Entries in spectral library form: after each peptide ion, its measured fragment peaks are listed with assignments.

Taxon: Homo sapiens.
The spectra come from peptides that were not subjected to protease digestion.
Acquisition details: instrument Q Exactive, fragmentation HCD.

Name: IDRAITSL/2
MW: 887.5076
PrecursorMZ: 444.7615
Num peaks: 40
70.0659 16
72.0815 56
74.0607 8 Imm-T
84.0450 7
84.0814 13
86.0970 100 Imm-L/I
87.0446 4
102.0553 9
104.0709 12
110.0715 5
120.0809 9
122.0813 16
123.1170 12
129.1023 19
132.1020 48 y1
136.0757 7
147.1018 4
159.0763 5
173.0921 9
173.1284 6
189.0871 8
201.0870 7
201.1235 10 a2
202.1073 48
219.1340 22 y2
245.1497 14
284.1859 9
359.0281 12
427.2446 9
508.2622 7
541.3449 6 a5
569.3405 13 b5
652.3779 6 b6-H2O
670.3870 11 b6
674.3821 7
729.4240 5 a7
739.4075 7 b7-H2O
757.4164 15 b7
775.4291 4 y7
789.4091 8
Probability correct: 0.85
Competing matches: LDRALTSL (0.05)

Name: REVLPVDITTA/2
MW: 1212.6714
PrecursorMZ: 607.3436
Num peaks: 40
84.0813 9
86.0970 83 Imm-L/I
87.0446 10
89.0602 29
103.0393 14
104.0709 6
120.0809 10
129.0913 7
129.1024 14
131.0703 35
132.1018 7
133.0859 36
147.1015 36
149.0808 45
173.0921 8 y2-H2O
177.1123 14
185.0922 12 internal-TT-H2O
191.1028 36 y2
197.1283 6 internal-PV
203.1032 15 internal-TT
203.1283 13
217.0816 8
221.1384 24
256.1289 13
292.1498 8 y3
298.1814 8 b5++
312.1550 24 internal-PVD
405.2294 10
498.3034 36 b4
503.2905 13 b9-H2O++
512.2956 13 b9++
553.8138 13 b10-H2O++
589.3336 16
694.4245 22 b6
809.4507 100 b7
922.5353 34 b8
970.5944 9
979.5648 6
1005.5730 13 b9-H2O
1023.5841 21 b9
Probability correct: 0.99

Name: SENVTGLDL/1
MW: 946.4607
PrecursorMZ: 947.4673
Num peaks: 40
70.0659 27
72.0815 20 Imm-V
73.0655 22
86.0970 100 Imm-L/I
122.0813 24
129.1022 37
147.1015 46
201.0877 22
218.1134 34
231.0973 27
242.1498 47
272.1603 51 internal-TGL
300.1579 20
331.1250 45 b3
331.1973 26
344.1825 26
385.2441 27
387.1895 29 internal-TGLD
402.2003 28 a4
430.1933 35 b4
467.2317 20
484.2409 43
485.2410 46
502.2516 43
503.2529 54
514.2990 23
518.2824 35 y5
531.2402 29 b5
580.3156 17
587.3410 32
588.3478 46
597.3246 48
598.3276 80
615.3361 58
616.3384 100
684.3076 25
701.3362 35
711.4141 31
729.4264 27
927.5856 26
Probability correct: 0.98

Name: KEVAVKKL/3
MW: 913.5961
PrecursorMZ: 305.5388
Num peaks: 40
68.0502 4
70.0659 100
72.0815 30 Imm-V
84.0449 7 Imm-E-H2O
84.0814 81 Imm-K-NH3
86.0606 15
86.0970 78 Imm-L/I
102.0553 9 Imm-E
104.0710 11
122.0813 11
129.1023 45
132.1020 16 y1
141.0654 5
157.0862 5
159.0766 5
181.1336 5
187.0962 6
201.1232 8
207.1327 5
218.1502 5
226.1552 8
240.1347 5 b2-H2O
260.1964 8 y2
284.5278 5
299.8635 43 parent-NH3+++
315.2025 11
329.1816 15
330.1851 19
340.1865 6 b3-NH3
384.7531 8 y7-H2O++
388.2924 8 y3
392.7492 12
401.2637 6
411.2259 8 b4-NH3
412.2596 10
413.2574 18
414.2610 19
427.2378 7
428.2460 10 b4
492.7776 13
Probability correct: 0.98

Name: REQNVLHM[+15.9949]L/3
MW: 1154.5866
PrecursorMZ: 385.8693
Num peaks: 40
84.0450 21 Imm-E-H2O
84.0813 19
86.0970 100 Imm-L/I
87.0559 19 Imm-N
104.0709 20
110.0716 62 Imm-H
120.0810 62
122.0813 22
129.1024 20
132.1020 22 y1
136.0755 9
149.0810 8
166.0862 23
202.1073 11
207.1229 8
221.1034 8
251.1502 32 internal-LH
253.1277 16
272.1725 9
274.1346 15
279.1376 16 y2
283.1398 11
286.1499 20 b2
291.6527 8
303.1767 11
347.8574 37
368.2059 13
398.1853 12 y3-H2O
414.2096 29 b3
416.1960 19 y3
430.7189 9 b7-NH3++
444.7758 15
452.7546 11
500.2530 11 y8++
509.2964 23
514.2817 9
522.7932 21
528.2527 69 b4
529.2762 33 y4
585.3747 12
Probability correct: 0.99